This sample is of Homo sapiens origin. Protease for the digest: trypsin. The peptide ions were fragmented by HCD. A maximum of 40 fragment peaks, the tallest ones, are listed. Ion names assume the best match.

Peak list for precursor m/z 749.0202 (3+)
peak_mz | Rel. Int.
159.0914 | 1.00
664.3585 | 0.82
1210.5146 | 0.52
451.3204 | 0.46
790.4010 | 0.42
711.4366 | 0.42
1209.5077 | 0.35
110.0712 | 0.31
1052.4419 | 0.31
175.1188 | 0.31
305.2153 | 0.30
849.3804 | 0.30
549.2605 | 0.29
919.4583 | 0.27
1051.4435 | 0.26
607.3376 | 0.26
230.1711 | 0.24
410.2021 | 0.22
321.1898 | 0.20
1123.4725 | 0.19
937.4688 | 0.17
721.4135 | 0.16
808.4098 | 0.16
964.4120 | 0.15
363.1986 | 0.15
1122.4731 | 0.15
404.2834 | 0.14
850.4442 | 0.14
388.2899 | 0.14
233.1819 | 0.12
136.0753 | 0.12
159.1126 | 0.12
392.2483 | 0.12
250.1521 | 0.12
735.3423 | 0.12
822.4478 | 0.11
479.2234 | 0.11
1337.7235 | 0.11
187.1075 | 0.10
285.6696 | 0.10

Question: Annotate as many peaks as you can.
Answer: y1 at 175.12 | y3 at 363.20 | y5 at 549.26 | y6 at 735.34 | y7 at 849.38 | y8 at 964.41 | y9 at 1051.44 | y10 at 1122.47 | y11 at 1209.51 | b1 at 392.25 | b3 at 607.34 | b4 at 664.36 | b5 at 850.44 | b6 at 937.47 | b6-H2O at 919.46 | a5 at 822.45 | internal SV-CO at 159.11 | internal SV at 187.11 | immonium W at 159.09 | tag ion at 305.22 | y9 isotope at 1052.44 | y10 isotope at 1123.47 | y11 isotope at 1210.51

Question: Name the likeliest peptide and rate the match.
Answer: [TMTpro]-SSQGWSVSASDNWGETSR
Confidence: high